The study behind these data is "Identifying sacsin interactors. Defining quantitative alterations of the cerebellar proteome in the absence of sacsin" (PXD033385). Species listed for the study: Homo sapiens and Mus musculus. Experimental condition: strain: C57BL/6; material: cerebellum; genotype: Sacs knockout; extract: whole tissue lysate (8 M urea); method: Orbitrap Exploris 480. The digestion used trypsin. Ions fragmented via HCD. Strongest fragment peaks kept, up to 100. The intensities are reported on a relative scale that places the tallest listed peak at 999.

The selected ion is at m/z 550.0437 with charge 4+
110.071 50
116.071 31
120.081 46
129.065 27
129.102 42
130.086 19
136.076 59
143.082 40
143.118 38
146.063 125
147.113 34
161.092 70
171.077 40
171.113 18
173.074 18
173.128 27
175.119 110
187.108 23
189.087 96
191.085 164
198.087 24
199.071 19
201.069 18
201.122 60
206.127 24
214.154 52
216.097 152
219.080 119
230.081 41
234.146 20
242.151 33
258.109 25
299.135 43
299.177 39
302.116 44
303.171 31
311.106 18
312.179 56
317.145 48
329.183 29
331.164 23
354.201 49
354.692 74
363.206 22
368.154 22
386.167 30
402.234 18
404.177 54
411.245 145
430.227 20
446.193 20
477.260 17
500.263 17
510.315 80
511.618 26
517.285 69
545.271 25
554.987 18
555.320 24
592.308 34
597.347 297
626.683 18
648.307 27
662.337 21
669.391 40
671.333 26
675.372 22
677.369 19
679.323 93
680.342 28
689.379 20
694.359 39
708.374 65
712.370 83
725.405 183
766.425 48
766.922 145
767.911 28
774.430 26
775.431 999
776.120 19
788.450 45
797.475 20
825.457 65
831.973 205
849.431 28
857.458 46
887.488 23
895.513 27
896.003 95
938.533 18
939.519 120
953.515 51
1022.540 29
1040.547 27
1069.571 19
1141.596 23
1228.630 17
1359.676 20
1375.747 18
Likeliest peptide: MSTSQIPGRVASSGLQSVVHR
Probability correct: 99%
Modifications: none | Share of listed intensity explained: 71% | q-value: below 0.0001 | Neutral mass: 2196.146 Da
Peak labels: 110.07 is imm(H), 143.12 is int(VA-CO), 161.09 is int(ST-CO), 171.08 is int(ST-H2O), 171.11 is int(VA), 175.12 is y1, 187.11 is int(SV), 189.09 is int(ST), 191.09 is a2, 198.09 is int(SQ-H2O), 201.07 is b2-H2O, 206.13 is y3^2+, 214.15 is int(QI-CO), 216.10 is int(SQ), 219.08 is b2, 242.15 is int(QI), 299.14 is int(TSQ-H2O), 299.18 is y5^2+, 302.12 is b3-H2O, 312.18 is y2, 317.15 is int(TSQ), 329.18 is int(SQI), 354.20 is y6-H2O^2+, 354.69 is y6-NH3^2+, 363.21 is y6^2+, 404.18 is int(STSQ), 411.25 is y3, 430.23 is int(TSQI), 510.32 is y4, 517.29 is y15^3+, 554.99 is y16^3+, 555.32 is y16^3+ M+1, 597.35 is y5, 626.68 is y18^3+, 648.31 is b6, 671.33 is b14-H2O^2+, 680.34 is b14^2+, 689.38 is y20^3+, 708.37 is y6-NH3, 725.41 is y6, 766.43 is y15-H2O^2+, 766.92 is y15-NH3^2+, 775.43 is y15^2+, 831.97 is y16^2+, 887.49 is y17-NH3^2+, 895.51 is y8, 896.00 is y17^2+, 939.52 is y18^2+, 1069.57 is y10, 1359.68 is b14
Probable second peptide in the scan: KADIGIAMGISGSDVSK (3+, m/z 550.29): 147.11 is y1, 234.15 is y2, 669.39 is b7, 679.32 is y7, 849.43 is y9, 857.46 is b9